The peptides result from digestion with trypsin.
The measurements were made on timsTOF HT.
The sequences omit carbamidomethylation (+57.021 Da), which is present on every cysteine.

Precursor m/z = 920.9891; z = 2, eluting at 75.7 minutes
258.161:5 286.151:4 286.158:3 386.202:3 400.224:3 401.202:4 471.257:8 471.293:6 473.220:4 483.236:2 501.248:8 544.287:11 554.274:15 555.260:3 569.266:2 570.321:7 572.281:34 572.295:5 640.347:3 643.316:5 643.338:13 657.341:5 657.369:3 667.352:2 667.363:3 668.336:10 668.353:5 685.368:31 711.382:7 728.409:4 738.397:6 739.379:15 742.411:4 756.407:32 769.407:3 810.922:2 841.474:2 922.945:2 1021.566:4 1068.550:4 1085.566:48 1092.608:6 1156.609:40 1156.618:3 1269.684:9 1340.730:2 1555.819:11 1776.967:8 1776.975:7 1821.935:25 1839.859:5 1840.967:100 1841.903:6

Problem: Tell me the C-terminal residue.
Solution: Lysine, i.e. K.

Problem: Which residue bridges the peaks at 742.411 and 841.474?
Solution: The residue mass of valine (V) is 99.068, which matches the gap of 99.063.

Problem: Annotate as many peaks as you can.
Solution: y4 at 471.293, y6 +GD at 643.338, y7 +V at 742.411, y8 +V at 841.474, y10 +PM[Oxidation] at 1085.566, y11 +A at 1156.609, y12 +I at 1269.684, y13 +A at 1340.730, y15 +NT at 1555.819, b2 +WV at 286.158, b4 +NT at 501.248, b5 +A at 572.281, b6 +I at 685.368, b7 +A at 756.407, y10-CH4SO at 1021.566, y10-NH3 at 1068.550, y11-CH4SO at 1092.608, y15-H2O++ at 769.407, b4-H2O at 483.236, b5-H2O at 554.274, b5-NH3 at 555.260, b6-H2O at 667.352, b6-NH3 at 668.336, b7-H2O at 738.397, b7-NH3 at 739.379, a2 at 258.161, a5 at 544.287, a6 at 657.369, a7 at 728.409, parent at 1840.967, internal VNTA at 386.202

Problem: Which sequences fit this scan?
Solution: WVNTAIAPM[Oxidation]VVGDNLPK [99%]

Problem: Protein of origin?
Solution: Uncharacterized protein (A0A6M4B9K2, Pseudomonas phage), residues 57 to 73.